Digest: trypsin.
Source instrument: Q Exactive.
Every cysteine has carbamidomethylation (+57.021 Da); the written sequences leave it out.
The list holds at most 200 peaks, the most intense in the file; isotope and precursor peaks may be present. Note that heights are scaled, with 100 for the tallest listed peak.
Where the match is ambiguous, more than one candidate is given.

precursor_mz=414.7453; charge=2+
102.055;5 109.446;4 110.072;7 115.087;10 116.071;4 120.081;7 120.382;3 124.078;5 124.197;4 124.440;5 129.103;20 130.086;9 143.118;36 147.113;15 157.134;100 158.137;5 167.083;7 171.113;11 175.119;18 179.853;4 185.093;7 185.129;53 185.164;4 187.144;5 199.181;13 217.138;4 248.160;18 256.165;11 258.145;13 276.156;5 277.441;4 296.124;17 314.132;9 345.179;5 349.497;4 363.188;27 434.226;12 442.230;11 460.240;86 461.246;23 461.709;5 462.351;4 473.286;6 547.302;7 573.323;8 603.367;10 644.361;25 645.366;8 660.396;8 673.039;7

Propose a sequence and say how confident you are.
ALALPSEK
Confidence in the match: 99%
Next best: none

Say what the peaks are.
147.113 y1 +K, 276.156 y2 +E, 363.188 y3 +S, 460.240 y4 +P, 573.323 y5 +L, 644.361 y6 +A, 185.129 b2 +AL, 256.165 b3 +A, 129.103 y1-H2O, 130.086 y1-NH3, 258.145 y2-H2O, 345.179 y3-H2O, 442.230 y4-H2O, 157.134 a2, 167.083 internal PS-H2O, 185.093 internal PS, 296.124 internal PSE-H2O, 314.132 internal PSE, 102.055 immonium E, 158.137 a2 isotope, 461.246 y4 isotope, 645.366 y6 isotope

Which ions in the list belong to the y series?
y1, y2, y3, y4, y5 and y6.

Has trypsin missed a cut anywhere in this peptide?
It has none.

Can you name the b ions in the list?
b2 and b3.

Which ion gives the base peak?
m/z: 157.134 | Ion: a2 | Description: the first 2 residues (AL), charge 1+, minus CO